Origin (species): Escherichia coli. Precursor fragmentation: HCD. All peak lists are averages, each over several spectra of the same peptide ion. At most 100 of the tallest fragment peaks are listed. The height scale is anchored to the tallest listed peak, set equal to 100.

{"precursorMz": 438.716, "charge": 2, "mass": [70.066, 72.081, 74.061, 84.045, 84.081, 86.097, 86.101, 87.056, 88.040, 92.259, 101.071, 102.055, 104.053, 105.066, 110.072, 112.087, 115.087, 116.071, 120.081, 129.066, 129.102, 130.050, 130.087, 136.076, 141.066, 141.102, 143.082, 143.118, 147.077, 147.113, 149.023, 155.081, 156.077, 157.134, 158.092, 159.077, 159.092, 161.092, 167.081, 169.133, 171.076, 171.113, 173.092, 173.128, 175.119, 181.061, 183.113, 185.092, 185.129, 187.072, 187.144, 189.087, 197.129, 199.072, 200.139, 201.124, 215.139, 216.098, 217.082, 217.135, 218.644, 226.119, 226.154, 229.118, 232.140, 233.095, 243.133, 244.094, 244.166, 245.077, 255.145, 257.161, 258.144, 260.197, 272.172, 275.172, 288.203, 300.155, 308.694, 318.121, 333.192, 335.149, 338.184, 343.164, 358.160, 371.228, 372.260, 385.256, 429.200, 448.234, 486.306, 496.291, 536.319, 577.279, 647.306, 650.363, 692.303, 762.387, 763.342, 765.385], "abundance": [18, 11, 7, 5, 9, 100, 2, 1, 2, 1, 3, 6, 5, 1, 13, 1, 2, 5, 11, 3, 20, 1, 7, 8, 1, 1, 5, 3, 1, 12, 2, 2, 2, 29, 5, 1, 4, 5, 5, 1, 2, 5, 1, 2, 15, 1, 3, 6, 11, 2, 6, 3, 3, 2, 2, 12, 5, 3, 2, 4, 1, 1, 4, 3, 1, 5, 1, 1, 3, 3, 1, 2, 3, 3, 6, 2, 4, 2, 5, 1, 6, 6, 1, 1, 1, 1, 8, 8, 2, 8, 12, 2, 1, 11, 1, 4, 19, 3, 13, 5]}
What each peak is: Imm-E-H2O = 84.05; Imm-L/I = 86.10; Imm-D = 88.04; Imm-E = 102.06; Imm-R-NH3 = 112.09; a2 = 157.13; y1-NH3 = 158.09; y1 = 175.12; b2 = 185.13; y2 = 232.14; b3 = 300.16; y3-NH3 = 318.12; y3 = 335.15; internal DEL = 358.16; b4 = 429.20; y4 = 448.23; y5 = 577.28; y6 = 692.30; y7 = 763.34
Suggested sequence: LADELCGR (0.99)
Modifications: none
Share of listed intensity explained: 41%
Bonds covered: 7 of 7
Protein: Oxidoreductase UcpA (ucpA, P37440)
Residues: 45-52
Taxon: Escherichia coli